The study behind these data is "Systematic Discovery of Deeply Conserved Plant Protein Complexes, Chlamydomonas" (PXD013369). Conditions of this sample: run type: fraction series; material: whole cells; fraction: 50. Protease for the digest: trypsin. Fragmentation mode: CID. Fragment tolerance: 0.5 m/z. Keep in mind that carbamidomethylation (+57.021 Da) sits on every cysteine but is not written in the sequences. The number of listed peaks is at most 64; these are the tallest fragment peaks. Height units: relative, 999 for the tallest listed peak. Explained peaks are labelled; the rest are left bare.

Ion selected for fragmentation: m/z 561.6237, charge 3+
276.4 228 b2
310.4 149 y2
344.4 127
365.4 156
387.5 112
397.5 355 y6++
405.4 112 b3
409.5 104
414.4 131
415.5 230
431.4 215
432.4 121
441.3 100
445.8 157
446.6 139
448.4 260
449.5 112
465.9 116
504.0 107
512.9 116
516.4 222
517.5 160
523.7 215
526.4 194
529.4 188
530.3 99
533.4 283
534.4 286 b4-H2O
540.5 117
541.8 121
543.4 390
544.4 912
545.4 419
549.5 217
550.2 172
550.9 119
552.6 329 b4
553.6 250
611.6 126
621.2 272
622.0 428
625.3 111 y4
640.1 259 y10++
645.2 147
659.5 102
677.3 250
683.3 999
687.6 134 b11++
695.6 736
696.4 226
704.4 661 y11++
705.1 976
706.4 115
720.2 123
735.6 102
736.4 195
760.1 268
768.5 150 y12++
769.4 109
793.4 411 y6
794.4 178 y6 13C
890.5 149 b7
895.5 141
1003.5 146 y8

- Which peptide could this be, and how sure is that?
  FQEFKPLPAWEYK - very high

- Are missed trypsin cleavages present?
  There are none.